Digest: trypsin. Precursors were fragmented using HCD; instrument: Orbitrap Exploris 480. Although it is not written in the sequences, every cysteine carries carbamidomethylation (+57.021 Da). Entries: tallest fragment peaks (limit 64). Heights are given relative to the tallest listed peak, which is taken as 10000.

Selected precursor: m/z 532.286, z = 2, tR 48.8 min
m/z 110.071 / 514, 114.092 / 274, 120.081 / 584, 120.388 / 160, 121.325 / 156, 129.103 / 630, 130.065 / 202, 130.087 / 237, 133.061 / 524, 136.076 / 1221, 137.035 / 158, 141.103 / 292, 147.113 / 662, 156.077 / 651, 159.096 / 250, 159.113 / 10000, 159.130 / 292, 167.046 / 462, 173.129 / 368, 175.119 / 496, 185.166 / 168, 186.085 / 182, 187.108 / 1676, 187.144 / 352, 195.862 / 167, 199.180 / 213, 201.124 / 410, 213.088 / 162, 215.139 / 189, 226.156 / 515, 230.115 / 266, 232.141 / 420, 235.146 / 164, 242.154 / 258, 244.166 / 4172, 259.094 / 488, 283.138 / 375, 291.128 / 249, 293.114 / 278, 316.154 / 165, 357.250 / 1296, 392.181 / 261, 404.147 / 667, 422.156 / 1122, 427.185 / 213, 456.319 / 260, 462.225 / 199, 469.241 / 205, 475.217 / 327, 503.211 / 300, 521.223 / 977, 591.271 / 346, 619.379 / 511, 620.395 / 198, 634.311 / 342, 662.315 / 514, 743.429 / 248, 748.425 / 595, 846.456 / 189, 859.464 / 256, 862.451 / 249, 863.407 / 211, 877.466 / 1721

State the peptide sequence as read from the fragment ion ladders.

The uncharged mass of the precursor at m/z 532.286 (2+) is 1062.557 Da.

The y series goes from the C-terminus, and its starting value is water plus a proton (19.018):
y1 147.113: +128.095 = K
y2 244.166: +97.053 = P
y3 357.250: +113.084 = L/I
y4 456.319: +99.069 = V
y5 619.379: +163.060 = Y
y6 748.425: +129.046 = E
y7 877.466: +129.041 = E
Last y ion to MH+: 186.10 = perhaps W, or S + V (order unknown)

Stepping through the b ions from the N-terminus, beginning from a proton (1.007):
b2 187.108: +186.101 = perhaps S + V (order unknown)
b3 316.154: +129.046 = E

These steps get as far as <gap 186.101>EEYVLPK, leaving the gaps open. L is written for L/I.

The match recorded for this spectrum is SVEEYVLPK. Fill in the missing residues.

186.101: SV, 186.100 by calculation
Whole peptide: calculated 1062.560 Da, measured 1062.557.

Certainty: confident, 99%
Peak annotations: y1 147.113, y2 244.166, y3 357.250, y4 456.319, y5 619.379, y6 748.425, y7 877.466, b2 187.108, b3 316.154, y1-H2O 129.103, y1-NH3 130.087, y2-H2O 226.156, y7-H2O 859.464, b4-H2O 427.185, a2 159.113, internal EE 259.094, internal EY 293.114, internal EYV 392.181, internal EEY-H2O 404.147, internal EEY 422.156, internal VEEY 521.223, immonium Y 136.076